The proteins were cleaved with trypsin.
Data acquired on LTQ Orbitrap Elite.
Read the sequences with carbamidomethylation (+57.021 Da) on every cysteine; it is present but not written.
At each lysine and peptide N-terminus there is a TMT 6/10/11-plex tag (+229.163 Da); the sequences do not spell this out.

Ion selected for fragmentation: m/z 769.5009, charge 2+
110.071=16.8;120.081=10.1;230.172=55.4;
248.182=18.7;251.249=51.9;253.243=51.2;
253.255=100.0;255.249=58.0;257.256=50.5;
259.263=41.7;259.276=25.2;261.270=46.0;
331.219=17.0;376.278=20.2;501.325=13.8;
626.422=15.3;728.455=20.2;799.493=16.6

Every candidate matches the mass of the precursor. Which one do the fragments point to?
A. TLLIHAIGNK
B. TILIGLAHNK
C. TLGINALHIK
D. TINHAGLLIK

Best fit: C

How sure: 99%
Fragment matches:
| m/z | ion |
|---|---|
| 110.071 | Imm-H |
| 230.172 | cleaved tag |
| 331.219 | b1 |
| 376.278 | y1 |
| 501.325 | b3 |
| 626.422 | y3 |
| 728.455 | b5 |
| 799.493 | b6 |